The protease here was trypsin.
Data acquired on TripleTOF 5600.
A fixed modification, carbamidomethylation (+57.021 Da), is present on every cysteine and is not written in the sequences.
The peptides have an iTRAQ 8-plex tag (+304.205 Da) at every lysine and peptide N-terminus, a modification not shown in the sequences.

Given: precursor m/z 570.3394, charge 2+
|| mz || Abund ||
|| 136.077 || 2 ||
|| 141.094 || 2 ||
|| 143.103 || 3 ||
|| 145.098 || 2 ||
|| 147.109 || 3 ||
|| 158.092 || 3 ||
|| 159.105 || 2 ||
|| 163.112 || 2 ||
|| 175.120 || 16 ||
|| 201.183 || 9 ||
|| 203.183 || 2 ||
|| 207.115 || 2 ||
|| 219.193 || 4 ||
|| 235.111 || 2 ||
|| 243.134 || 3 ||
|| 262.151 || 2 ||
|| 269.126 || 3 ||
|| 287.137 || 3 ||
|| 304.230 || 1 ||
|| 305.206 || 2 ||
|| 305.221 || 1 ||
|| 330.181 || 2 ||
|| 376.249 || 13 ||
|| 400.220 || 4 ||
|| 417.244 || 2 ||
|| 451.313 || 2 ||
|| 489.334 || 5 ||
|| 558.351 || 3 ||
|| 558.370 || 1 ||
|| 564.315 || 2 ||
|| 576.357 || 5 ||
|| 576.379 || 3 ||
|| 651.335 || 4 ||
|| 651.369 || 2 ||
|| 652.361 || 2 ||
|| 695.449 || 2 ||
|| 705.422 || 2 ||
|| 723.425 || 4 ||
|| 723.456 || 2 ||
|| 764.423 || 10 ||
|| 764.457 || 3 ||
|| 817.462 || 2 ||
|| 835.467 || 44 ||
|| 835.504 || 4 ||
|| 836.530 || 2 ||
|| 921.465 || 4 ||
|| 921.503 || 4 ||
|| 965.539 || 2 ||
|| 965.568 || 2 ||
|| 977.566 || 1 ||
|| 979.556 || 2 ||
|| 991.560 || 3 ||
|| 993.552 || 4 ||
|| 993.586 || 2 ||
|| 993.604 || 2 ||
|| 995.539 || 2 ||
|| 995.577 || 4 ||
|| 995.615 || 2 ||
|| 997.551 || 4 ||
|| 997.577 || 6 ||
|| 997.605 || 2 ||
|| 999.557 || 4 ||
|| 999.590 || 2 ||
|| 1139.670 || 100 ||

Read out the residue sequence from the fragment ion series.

Given a precursor m/z of 570.3394 and a charge of 2+, the neutral mass equals 1138.664 Da.

Beginning at water plus a proton (19.018), read the y ions from the C-terminus:
y1 175.120: +156.102 = R
y3 417.244: +242.124 = a gap (could be E + L/I, in either order)
y4 564.315: +147.071 = F
y5 651.335: +87.020 = S
y6 764.423: +113.088 = L/I
Spacing between the final y ion and MH+: 375.25 = A with the terminal +304.21

b ions in order from the N-terminus, measured from a proton (1.007):
b1 376.249: +375.242 = A with the terminal +304.21
b2 489.334: +113.085 = L/I
b3 576.357: +87.023 = S
b4 723.425: +147.068 = F
b6 965.568: +242.143 = a gap (could be E + L/I, in either order)
Whole peptide (MH+, less water) minus the last b ion: 156.09 = R

The steps fix ALSF(242.143 Da)R, where a mass stands for residues that they leave open. Read L as L or I.

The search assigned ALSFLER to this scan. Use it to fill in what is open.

The gap of 242.143 is LE, calculated 242.127.
Peptide mass: 1138.665 Da (calculated).

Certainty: confident
Peak assignments: 175.120 = y1, 417.244 = y3, 564.315 = y4, 651.335 = y5, 764.423 = y6, 376.249 = b1, 489.334 = b2, 576.357 = b3, 723.425 = b4, 836.530 = b5, 965.568 = b6, 158.092 = y1-17, 287.137 = y2-17, 400.220 = y3-17, 558.351 = b3-18, 705.422 = b4-18, 1139.670 = precursor